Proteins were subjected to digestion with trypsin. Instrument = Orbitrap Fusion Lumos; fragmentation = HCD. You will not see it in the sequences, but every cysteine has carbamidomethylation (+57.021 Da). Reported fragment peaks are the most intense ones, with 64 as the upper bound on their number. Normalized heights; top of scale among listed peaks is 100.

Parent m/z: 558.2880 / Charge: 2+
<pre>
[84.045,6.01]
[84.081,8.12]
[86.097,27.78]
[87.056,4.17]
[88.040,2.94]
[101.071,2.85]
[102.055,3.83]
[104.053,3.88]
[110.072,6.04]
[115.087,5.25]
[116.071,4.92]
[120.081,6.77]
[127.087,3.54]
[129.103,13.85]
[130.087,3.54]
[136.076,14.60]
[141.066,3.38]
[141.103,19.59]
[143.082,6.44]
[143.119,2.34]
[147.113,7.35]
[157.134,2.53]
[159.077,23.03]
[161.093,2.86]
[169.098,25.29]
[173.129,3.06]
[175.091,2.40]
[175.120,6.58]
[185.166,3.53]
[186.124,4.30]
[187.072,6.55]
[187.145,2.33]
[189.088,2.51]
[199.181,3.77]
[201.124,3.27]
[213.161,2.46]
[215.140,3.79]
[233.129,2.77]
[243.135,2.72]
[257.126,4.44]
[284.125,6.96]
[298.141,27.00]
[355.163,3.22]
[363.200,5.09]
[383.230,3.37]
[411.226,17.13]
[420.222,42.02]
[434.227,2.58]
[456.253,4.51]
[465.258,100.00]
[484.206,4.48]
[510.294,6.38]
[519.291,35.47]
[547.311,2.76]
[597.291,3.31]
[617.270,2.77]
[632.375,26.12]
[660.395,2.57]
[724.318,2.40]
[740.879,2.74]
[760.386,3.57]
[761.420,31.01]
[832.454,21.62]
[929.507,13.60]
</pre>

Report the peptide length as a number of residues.
A total of 11 residues.

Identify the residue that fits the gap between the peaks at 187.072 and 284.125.
The two peaks differ by 97.053; this matches proline (P), residue mass 97.053.

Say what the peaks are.
175.12 (y1 +R), 363.20 (y3 +ST), 420.22 (y4 +G), 519.29 (y5 +V), 632.38 (y6 +L), 761.42 (y7 +E), 832.45 (y8 +A), 929.51 (y9 +P), 465.26 (y9++), 187.07 (b2 +DA), 284.13 (b3 +P), 355.16 (b4 +A), 484.21 (b5 +E), 597.29 (b6 +L), 456.25 (y9-H2O++), 88.04 (a1), 159.08 (a2), 141.10 (internal AP-CO), 161.09 (internal ST-CO), 169.10 (internal AP), 185.17 (internal LV-CO), 189.09 (internal ST), 213.16 (internal LV), 215.14 (internal EL-CO), 243.14 (internal EL), 298.14 (internal PAE), 411.23 (internal PAEL), 510.29 (internal PAELV), 84.05 (immonium E-H2O), 86.10 (immonium L/I), 102.06 (immonium E)

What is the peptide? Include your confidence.
1. DAPAELVGSTR | 0.99

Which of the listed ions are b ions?
b2, b3, b4, b5 and b6.

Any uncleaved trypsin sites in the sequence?
None.